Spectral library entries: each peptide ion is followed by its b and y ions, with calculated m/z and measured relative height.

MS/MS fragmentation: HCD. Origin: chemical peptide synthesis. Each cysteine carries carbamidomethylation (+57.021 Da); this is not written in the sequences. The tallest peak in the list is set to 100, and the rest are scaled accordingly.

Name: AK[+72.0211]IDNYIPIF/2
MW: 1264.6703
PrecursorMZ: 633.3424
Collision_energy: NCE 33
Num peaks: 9
166.086 19 y_1
272.160 50 b_2
279.170 33 y_2
376.223 100 y_3
385.245 31 b_3
500.271 9 b_4
614.314 16 b_5
777.378 97 b_6
890.462 14 b_7

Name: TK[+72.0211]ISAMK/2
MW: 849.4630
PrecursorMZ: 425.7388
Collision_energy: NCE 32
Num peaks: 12
147.113 49 y_1
278.153 26 y_2
302.171 49 b_2
349.190 9 y_3
375.215 12 y_6^2+
415.255 10 b_3
436.222 49 y_4
502.287 5 b_4
549.307 100 y_5
573.324 3 b_5
704.365 1 b_6
749.423 20 y_6

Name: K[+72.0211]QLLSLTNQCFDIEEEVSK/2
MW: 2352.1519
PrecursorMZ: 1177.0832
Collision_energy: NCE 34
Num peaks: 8
147.113 21 y_1
234.145 22 y_2
329.182 99 b_2
333.213 12 y_3
442.266 100 b_3
720.341 27 y_6
833.425 19 y_7
948.452 18 y_8

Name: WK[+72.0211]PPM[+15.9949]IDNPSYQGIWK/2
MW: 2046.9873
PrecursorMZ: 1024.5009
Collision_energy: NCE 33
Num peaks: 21
147.113 22 y_1
333.192 72 y_2
387.203 37 b_2
446.276 5 y_3
484.255 4 b_3
503.298 22 y_4
631.356 10 y_5
728.344 2 b_5
782.877 17 y_13^2+
794.420 7 y_6
831.403 100 y_14^2+
841.428 3 b_6
881.452 5 y_7
951.448 4 b_15^2+
978.504 44 y_8
1092.547 29 y_9
1207.574 16 y_10
1320.658 12 y_11
1467.694 3 y_12
1564.746 6 y_13
1661.799 23 y_14

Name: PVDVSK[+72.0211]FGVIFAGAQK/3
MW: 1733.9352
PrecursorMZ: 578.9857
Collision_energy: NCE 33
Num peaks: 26
147.113 6 y_1
197.128 8 b_2
275.171 13 y_2
311.171 2 y_6^2+
312.155 32 b_3
346.208 8 y_3
349.690 6 b_6^2+
367.713 3 y_7^2+
403.230 35 y_4
411.224 28 b_4
417.248 1 y_8^2+
423.224 5 b_7^2+
451.735 13 b_8^2+
474.267 56 y_5
498.256 8 b_5
501.269 2 b_9^2+
621.336 100 y_6
698.372 22 b_6
734.420 76 y_7
833.488 12 y_8
845.440 7 b_7
890.509 25 y_9
902.462 20 b_8
1001.530 13 b_9
1037.578 10 y_10
1114.614 2 b_10

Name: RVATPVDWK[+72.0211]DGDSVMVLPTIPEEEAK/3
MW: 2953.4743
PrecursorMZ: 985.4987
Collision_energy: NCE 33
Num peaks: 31
147.113 16 y_1
218.150 9 y_2
327.214 7 b_3
347.193 4 y_3
428.262 26 b_4
476.235 7 y_4
507.261 10 y_9^2+
563.306 4 b_9^2+
563.803 4 y_10^2+
624.383 16 b_6
702.330 92 y_6
706.844 5 b_12^2+
739.410 28 b_7
750.360 16 b_13^2+
799.894 9 b_14^2+
815.415 10 y_7
865.414 8 b_15^2+
914.949 6 b_16^2+
916.462 8 y_8
925.489 25 b_8
1013.515 100 y_9
1015.504 11 y_18^2+
1125.605 17 b_9
1126.599 34 y_10
1225.667 11 y_11
1240.632 13 b_10
1356.708 9 y_12
1412.680 9 b_12
1499.713 5 b_13
1598.781 12 b_14
1729.821 5 b_15

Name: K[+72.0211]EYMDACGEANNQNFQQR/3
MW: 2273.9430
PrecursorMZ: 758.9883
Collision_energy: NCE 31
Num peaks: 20
175.119 100 y_1
303.178 48 y_2
330.166 63 b_2
405.671 8 b_6^2+
410.707 4 y_6^2+
431.236 42 y_3
493.229 55 b_3
524.750 8 y_8^2+
578.305 62 y_4
624.270 9 b_4
692.347 92 y_5
739.297 20 b_5
768.834 49 y_13^2+
810.334 14 b_6
820.406 39 y_6
934.449 28 y_7
1027.386 13 b_8
1048.492 29 y_8
1119.529 19 y_9
1305.593 2 y_11

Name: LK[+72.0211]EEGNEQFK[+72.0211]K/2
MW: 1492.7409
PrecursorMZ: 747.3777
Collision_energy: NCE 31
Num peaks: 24
147.113 32 y_1
314.207 90 b_2
315.161 1 b_5^2+
347.229 43 y_2
436.703 1 b_7^2+
443.250 30 b_3
494.297 32 y_3
572.293 7 b_4
574.267 1 b_9^2+
590.778 1 y_9^2+
622.356 16 y_4
629.314 1 b_5
690.836 17 y_10^2+
743.357 2 b_6
751.398 11 y_5
865.441 11 y_6
872.400 3 b_7
922.463 40 y_7
1000.458 4 b_8
1051.505 45 y_8
1147.527 4 b_9
1180.548 100 y_9
1347.643 2 b_10
1380.664 4 y_10

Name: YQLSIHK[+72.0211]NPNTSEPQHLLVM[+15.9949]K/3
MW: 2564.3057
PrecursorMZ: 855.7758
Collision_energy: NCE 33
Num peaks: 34
147.113 16 y_1
292.129 100 b_2
294.148 32 y_2
378.725 3 y_6^2+
393.217 15 y_3
405.213 17 b_3
491.281 22 y_8^2+
492.245 6 b_4
506.301 18 y_4
528.777 5 b_8^2+
619.385 12 y_5
634.325 5 b_10^2+
684.849 5 b_11^2+
742.388 10 b_6
755.390 12 y_13^2+
756.444 17 y_6
812.412 5 y_14^2+
884.502 3 y_7
942.504 23 b_7
973.971 7 b_16^2+
980.999 11 y_16^2+
981.555 45 y_8
1030.513 5 b_17^2+
1056.547 42 b_8
1087.055 7 b_18^2+
1110.598 4 y_9
1136.590 7 b_19^2+
1137.599 8 y_19^2+
1197.630 14 y_10
1267.643 7 b_10
1298.677 6 y_11
1509.773 11 y_13
1584.765 11 b_13
1623.816 4 y_14

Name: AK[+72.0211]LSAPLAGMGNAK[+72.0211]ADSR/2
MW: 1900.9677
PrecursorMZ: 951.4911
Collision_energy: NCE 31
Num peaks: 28
175.119 11 y_1
262.151 22 y_2
272.160 91 b_2
377.178 2 y_3
385.245 30 b_3
441.258 1 b_9^2+
448.215 5 y_4
472.277 8 b_4
511.240 5 y_9^2+
543.314 5 b_5
575.269 3 y_11^2+
640.366 1 b_6
648.331 7 y_5
680.338 14 y_13^2+
715.856 6 y_14^2+
719.368 5 y_6
753.451 1 b_7
824.488 1 b_8
833.411 2 y_7
890.433 18 y_8
1021.473 6 y_9
1078.495 27 y_10
1149.532 12 y_11
1262.616 4 y_12
1359.669 100 y_13
1430.706 13 y_14
1517.738 22 y_15
1630.822 4 y_16

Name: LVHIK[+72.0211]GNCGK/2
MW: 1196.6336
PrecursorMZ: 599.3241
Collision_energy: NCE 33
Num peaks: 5
147.113 12 y_1
204.134 19 y_2
332.213 11 b_5^2+
350.219 100 b_3
463.303 20 b_4

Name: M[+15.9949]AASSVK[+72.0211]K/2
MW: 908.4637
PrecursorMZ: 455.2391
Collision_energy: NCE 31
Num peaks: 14
147.113 28 y_1
219.080 73 b_2
290.117 24 b_3
310.684 1 y_5^2+
346.203 1 y_6^2+
347.229 37 y_2
377.149 4 b_4
446.297 27 y_3
533.329 26 y_4
563.249 1 b_6
620.361 79 y_5
691.398 100 y_6
762.436 25 y_7
763.365 2 b_7

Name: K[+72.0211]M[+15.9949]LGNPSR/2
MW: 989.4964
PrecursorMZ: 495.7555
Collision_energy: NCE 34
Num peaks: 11
175.119 13 y_1
237.127 2 y_4^2+
262.151 2 y_2
348.159 20 b_2
359.204 28 y_3
461.243 5 b_3
473.247 8 y_4
530.268 52 y_5
632.307 3 b_5
643.352 100 y_6
790.388 19 y_7

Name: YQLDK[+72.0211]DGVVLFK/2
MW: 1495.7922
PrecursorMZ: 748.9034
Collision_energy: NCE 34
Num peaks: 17
147.113 33 y_1
292.129 100 b_2
294.181 46 y_2
405.213 5 b_3
407.265 38 y_3
489.287 2 y_8^2+
506.334 34 y_4
520.240 4 b_4
603.342 2 y_10^2+
605.402 3 y_5
662.424 35 y_6
777.451 26 y_7
892.405 2 b_7
977.567 27 y_8
991.473 5 b_8
1092.594 42 y_9
1205.678 69 y_10